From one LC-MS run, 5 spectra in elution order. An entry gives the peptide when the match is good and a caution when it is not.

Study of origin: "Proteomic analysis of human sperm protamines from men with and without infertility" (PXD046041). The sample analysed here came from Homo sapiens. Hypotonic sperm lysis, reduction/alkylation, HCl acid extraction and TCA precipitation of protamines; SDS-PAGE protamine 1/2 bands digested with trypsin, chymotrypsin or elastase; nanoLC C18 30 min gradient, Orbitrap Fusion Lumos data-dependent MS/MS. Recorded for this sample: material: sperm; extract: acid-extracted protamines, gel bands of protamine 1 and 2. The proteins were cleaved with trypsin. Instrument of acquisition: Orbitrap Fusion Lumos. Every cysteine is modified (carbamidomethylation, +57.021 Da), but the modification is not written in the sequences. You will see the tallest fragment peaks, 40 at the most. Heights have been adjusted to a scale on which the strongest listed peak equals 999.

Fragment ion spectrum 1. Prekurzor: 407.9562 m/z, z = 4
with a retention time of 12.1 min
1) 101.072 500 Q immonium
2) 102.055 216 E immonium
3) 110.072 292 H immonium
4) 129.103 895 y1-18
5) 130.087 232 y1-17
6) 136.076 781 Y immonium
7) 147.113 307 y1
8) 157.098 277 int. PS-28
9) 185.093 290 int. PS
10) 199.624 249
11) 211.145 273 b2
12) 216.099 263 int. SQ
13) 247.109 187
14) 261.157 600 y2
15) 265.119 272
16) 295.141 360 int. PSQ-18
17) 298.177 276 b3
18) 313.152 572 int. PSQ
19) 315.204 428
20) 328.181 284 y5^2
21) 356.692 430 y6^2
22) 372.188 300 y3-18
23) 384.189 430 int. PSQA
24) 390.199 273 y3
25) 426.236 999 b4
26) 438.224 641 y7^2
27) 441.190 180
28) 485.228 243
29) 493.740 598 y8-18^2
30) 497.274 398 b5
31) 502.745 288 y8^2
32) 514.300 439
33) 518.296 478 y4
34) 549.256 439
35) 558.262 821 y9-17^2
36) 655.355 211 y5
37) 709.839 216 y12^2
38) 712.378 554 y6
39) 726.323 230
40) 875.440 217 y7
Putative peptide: IPSQAQEYGHKENK [98%]
Monoisotopic mass: 1627.7954 Da
Bond coverage: 12 of 13
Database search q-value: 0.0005
Protein: Semenogelin-2 (SEMG2, Q02383)
Protein's organism: Homo sapiens

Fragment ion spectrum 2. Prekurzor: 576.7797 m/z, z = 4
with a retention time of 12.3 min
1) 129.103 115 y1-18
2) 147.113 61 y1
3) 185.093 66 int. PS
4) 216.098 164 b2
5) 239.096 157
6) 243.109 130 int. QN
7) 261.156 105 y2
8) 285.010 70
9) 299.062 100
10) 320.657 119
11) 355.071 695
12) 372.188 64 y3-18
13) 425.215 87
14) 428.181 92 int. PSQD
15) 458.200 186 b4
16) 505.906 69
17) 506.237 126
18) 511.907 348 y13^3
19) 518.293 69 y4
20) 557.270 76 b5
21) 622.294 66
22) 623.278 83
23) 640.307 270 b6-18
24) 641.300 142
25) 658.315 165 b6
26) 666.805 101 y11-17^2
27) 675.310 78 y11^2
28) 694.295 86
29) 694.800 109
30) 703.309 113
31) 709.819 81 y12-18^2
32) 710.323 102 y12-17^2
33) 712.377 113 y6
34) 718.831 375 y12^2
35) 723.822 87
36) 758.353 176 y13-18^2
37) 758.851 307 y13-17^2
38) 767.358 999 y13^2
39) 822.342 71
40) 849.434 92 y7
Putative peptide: SQNQVTIPSQDQEHGHKENK [99%]
Monoisotopic mass: 2303.0890 Da
Bond coverage: 12 of 19
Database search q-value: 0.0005
Protein: Semenogelin-2 (SEMG2, Q02383)
Protein's organism: Homo sapiens

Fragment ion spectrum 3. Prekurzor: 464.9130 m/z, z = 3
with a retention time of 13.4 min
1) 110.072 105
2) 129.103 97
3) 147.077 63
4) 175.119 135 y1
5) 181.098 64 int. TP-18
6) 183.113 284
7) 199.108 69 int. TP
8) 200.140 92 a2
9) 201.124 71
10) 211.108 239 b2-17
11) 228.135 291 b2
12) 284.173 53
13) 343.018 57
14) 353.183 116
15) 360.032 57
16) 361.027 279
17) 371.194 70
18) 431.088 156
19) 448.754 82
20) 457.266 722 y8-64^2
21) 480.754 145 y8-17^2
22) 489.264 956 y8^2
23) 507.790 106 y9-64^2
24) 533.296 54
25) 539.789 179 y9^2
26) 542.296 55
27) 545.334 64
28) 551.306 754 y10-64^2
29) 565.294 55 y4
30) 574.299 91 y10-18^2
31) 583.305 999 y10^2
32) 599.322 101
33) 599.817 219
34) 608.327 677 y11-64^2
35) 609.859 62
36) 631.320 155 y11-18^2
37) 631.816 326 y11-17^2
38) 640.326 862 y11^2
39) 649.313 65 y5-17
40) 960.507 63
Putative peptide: LNSTPTITSM[Oxidation]RR [99%]
Monoisotopic mass: 1391.7191 Da
Bond coverage: 6 of 11
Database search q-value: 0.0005
Protein: Cilia- and flagella-associated protein 276 (CFAP276, Q5T5A4)
Protein's organism: Homo sapiens

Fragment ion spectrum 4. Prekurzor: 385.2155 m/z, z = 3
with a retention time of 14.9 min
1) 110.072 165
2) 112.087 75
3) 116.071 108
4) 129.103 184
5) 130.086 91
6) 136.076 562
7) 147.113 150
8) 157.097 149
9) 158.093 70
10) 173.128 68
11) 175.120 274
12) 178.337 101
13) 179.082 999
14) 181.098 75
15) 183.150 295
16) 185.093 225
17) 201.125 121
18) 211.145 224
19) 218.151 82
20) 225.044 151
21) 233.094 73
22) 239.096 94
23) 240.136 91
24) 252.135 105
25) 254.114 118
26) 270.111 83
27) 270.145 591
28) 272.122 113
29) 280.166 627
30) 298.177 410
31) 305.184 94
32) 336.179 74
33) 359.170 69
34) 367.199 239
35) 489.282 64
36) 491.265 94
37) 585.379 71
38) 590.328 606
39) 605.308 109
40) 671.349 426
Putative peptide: unassigned

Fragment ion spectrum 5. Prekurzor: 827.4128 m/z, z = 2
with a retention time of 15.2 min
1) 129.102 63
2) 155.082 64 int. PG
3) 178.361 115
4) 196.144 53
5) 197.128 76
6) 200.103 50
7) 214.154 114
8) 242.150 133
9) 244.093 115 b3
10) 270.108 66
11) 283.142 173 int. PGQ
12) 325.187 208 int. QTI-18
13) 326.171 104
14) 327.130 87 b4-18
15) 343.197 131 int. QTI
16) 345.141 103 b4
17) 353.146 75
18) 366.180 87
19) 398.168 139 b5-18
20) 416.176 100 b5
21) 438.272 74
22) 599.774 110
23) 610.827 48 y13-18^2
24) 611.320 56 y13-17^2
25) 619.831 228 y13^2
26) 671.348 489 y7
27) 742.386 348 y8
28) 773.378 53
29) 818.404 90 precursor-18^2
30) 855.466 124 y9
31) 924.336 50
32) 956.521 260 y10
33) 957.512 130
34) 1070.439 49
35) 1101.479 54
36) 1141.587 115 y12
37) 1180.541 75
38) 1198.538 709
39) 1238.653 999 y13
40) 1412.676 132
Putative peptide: GADTAPGQTIAPTGGSPR [90%]
Monoisotopic mass: 1652.8118 Da
Bond coverage: 8 of 17
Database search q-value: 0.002
Protein: Putative POM121-like protein 1-like (A6NNC1)
Protein's organism: Homo sapiens